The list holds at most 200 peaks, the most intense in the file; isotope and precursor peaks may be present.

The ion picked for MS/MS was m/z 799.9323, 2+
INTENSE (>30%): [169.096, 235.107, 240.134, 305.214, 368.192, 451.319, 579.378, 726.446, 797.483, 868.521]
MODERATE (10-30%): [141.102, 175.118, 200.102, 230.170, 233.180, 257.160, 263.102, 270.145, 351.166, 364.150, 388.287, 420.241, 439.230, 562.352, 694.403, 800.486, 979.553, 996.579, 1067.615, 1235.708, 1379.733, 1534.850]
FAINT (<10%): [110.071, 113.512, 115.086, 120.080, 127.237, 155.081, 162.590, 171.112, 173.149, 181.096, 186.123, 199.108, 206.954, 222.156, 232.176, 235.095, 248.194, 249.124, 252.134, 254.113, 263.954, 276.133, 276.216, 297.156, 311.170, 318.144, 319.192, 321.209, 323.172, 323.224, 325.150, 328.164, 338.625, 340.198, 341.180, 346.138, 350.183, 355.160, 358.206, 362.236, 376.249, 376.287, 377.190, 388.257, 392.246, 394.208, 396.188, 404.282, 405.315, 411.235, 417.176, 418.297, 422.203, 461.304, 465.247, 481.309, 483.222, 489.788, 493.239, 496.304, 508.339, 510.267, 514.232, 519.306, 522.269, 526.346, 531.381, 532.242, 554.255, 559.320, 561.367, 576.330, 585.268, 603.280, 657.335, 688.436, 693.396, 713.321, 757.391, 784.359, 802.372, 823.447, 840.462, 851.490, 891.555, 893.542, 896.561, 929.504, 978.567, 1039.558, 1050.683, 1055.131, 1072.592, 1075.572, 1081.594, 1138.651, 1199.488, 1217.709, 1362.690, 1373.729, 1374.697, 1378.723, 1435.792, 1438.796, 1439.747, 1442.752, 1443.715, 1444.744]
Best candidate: DFTPAAQAAFQK[+304.2071]
Reliability: very high
Other contenders: none in contention
Modified residues: a TMTpro tag on K12 | Calculated mass: 1597.8425 Da | Backbone bonds with an ion: 10 of 11 | Precursor neutral mass: 1597.850 Da
Peaks accounted for:
ion	m/z
y1	451.319
y2	579.378
y3	726.446
y4	797.483
y5	868.521
y6	996.579
y7	1067.615
y8	1138.651
y9	1235.708
b2	263.102
b3	364.150
b5	532.242
b6	603.280
b8	802.372
y2-H2O	561.367
y2-NH3	562.352
y5-NH3	851.490
y6-NH3	979.553
b3-H2O	346.138
b5-H2O	514.232
b6-H2O	585.268
b7-H2O	713.321
b8-H2O	784.359
a2	235.107
int(PA-CO)	141.102
int(PA)	169.096
int(TP-CO)	171.112
int(TP-H2O)	181.096
int(TP)	199.108
int(AQ)	200.102
int(PAA)	240.134
int(FT)	249.124
int(TPA-H2O)	252.134
int(TPA)	270.145
int(FQ)	276.133
int(TPAA)	341.180
int(PAAQ)	368.192
int(PAAQA)	439.230
int(PAAQAA)	510.267
F immonium	120.080
tag ion	305.214

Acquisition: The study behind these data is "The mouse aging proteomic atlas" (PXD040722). Sample source (organism): Mus musculus. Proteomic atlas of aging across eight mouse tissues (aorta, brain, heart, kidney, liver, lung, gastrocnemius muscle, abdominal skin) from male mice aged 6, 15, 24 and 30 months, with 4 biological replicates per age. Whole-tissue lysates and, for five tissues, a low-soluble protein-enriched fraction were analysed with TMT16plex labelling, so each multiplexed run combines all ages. Conditions of this sample: strain: C57BL/6J; genotype: wild type; mixed in run: ages 6, 15, 24 and 30 months. Proteolysis: trypsin. Instrument = Orbitrap Fusion Lumos.